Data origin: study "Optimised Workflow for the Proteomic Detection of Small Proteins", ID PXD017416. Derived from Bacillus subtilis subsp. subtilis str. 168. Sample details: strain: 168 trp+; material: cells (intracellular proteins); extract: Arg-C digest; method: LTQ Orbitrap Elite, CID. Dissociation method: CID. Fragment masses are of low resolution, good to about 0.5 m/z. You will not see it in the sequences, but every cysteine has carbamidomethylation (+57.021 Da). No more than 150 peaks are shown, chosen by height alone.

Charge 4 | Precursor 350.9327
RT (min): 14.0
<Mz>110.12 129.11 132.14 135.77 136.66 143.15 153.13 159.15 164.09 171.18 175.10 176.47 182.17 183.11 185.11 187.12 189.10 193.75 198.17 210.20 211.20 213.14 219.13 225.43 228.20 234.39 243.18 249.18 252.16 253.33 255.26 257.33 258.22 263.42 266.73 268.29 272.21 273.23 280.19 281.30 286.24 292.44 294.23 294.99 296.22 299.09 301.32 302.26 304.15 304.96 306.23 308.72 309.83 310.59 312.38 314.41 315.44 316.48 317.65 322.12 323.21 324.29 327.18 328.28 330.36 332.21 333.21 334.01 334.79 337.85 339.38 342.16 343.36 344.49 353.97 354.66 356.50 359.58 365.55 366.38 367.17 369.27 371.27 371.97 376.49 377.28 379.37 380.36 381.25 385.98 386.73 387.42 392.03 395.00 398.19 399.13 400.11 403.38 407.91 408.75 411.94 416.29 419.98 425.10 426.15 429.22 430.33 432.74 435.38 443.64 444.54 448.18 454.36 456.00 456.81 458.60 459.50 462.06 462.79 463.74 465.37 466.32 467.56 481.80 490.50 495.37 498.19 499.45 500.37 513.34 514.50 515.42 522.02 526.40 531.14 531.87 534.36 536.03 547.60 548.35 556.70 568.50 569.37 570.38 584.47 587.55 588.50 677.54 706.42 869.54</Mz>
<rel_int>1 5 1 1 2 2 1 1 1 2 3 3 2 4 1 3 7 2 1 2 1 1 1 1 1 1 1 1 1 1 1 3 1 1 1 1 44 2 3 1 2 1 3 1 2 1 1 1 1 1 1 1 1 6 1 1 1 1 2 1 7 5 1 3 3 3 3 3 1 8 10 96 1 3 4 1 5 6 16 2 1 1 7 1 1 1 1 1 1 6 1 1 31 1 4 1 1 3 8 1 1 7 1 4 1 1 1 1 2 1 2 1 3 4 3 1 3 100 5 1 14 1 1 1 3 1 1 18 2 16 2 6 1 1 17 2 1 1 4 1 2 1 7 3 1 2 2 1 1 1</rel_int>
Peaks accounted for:
* 175.10 = y1
* 272.21 = y2
* 323.21 = b3-H2O
* 339.38 = y5^2 or b8^3
* 392.03 = y9^3
* 407.91 = y6^2
* 465.37 = y7^2
* 499.45 = b8-H2O^2
* 531.14 = y8^2
What it could be:
#1 QVIMDHYKNPR: 99%
Calculated monoisotopic mass: 1399.7031 Da
Mass error: -1.0 ppm
Matched intensity: 24%
Bonds covered: 6 of 10
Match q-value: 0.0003
From protein: Zinc-dependent sulfurtransferase SufU (sufU, O32163)
Precursor neutral mass: 1399.702 Da
Stretches of unproven order: Q1-V2, H6-N9